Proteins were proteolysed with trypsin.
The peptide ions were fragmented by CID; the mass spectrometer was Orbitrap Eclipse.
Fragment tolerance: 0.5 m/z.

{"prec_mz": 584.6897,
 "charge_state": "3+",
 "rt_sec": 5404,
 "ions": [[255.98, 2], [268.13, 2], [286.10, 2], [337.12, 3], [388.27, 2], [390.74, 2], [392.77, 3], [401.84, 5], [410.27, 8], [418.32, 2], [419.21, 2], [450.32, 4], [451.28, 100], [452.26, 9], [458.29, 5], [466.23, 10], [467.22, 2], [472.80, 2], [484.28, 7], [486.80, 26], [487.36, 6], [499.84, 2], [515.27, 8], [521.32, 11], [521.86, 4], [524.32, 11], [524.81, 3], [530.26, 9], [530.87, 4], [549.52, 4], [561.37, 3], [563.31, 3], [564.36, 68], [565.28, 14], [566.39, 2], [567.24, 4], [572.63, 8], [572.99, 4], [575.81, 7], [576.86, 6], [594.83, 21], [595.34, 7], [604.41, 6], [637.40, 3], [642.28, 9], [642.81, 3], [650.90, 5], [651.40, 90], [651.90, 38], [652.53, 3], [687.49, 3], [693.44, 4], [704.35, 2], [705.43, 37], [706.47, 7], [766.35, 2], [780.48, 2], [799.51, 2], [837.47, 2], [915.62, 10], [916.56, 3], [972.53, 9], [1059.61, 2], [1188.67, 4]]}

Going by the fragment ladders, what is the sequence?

The neutral mass is 1751.047 Da for the 3+ precursor at m/z 584.6897.

y series read C-terminus first; origin at water plus a proton (19.018):
y1 451.28: +432.26 = K(+304.21)
y2 564.36: +113.08 = L/I
y3 693.44: +129.08 = E
y4 780.48: +87.04 = S
y5 837.47: +56.99 = G
Delta mass, final y ion to intact peptide (MH+): 914.58 = a gap, not read here

For the b series, read from the N-terminus and start from a proton (1.007):
b1 418.32: +417.31 = L/I with the terminal +304.21
b2 604.41: +186.09 = W
b3 705.43: +101.02 = T
b5 915.62: +210.19 = a mass that would fit L/I + P
b6 972.53: +56.91 = G
b7 1059.61: +87.08 = S
b8 1188.67: +129.06 = E
Interval from the last b ion to the full peptide (MH+ less H2O): 545.37 = a mass that would fit K(+304.21) + L/I

These steps get as far as (tmtpro)-LWT[gap 210.19]GSELK(tmtpro), leaving the gaps open. Mass does not tell L from I, so L stands for either.

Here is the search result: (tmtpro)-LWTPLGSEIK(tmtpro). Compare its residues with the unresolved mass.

PL accounts for the 210.19 gap (calc. 210.137).
The whole peptide comes to 1751.048 Da, against 1751.047 measured.

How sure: very high, 99%
Assigned peaks:
451.28	y1
564.36	y2
693.44	y3
780.48	y4
837.47	y5
419.21	y5²⁺
524.32	y7²⁺
418.32	b1
604.41	b2
705.43	b3
915.62	b5
458.29	b5²⁺
972.53	b6
486.80	b6²⁺
1059.61	b7
530.26	b7²⁺
1188.67	b8
594.83	b8²⁺
651.40	b9²⁺
410.27	y5-H2O²⁺
521.32	b7-H2O²⁺
642.28	b9-H2O²⁺
452.26	y1 iso1
565.28	y2 iso1
706.47	b3 iso1
916.56	b5 iso1